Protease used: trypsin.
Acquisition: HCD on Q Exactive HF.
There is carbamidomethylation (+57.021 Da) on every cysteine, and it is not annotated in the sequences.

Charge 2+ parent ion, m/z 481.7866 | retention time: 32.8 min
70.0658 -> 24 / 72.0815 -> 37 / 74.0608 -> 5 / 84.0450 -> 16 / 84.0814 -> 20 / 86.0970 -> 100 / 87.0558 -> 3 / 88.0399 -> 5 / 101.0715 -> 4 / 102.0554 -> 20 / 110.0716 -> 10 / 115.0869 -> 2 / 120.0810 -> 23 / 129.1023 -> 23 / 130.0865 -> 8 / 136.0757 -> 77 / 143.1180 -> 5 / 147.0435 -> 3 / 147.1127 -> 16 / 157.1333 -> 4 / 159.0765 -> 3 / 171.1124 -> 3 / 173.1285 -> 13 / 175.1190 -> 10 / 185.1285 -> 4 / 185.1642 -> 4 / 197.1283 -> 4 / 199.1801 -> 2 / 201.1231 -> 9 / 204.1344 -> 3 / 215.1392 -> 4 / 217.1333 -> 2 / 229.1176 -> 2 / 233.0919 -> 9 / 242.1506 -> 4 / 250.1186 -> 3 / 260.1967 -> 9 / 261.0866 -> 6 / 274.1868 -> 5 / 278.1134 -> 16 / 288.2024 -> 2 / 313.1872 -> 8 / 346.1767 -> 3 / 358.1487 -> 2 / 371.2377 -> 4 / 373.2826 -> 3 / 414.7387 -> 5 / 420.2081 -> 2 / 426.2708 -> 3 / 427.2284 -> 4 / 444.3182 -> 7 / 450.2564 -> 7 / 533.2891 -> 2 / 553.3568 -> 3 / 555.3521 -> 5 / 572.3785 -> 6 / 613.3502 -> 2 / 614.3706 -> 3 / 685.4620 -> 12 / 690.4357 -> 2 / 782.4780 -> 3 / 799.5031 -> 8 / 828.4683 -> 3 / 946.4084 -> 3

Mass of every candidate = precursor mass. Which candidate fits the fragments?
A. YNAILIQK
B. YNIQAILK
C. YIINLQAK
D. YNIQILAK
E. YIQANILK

Answer B: YNIQAILK. The b and y ions that match come to 4 for A, 8 for B, 2 for C, 6 for D and 4 for E.

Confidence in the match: firm
Assignments: imm. Q-NH3 (84.0450); imm. K-NH3 (84.0814); imm. L/I (86.0970); imm. N (87.0558); imm. Q (101.0715); y1-H2O (129.1023); y1-NH3 (130.0865); imm. Y (136.0757); y1 (147.1127); int AI-CO (157.1333); int AI (185.1285); int IQ (242.1506); a2 (250.1186); y2 (260.1967); b2-NH3 (261.0866); b2 (278.1134); int IQA (313.1872); y3 (373.2826); int IQAI (426.2708); int NIQA (427.2284); y4 (444.3182); y5-NH3 (555.3521); y5 (572.3785); y6 (685.4620); y7-NH3 (782.4780); y7 (799.5031)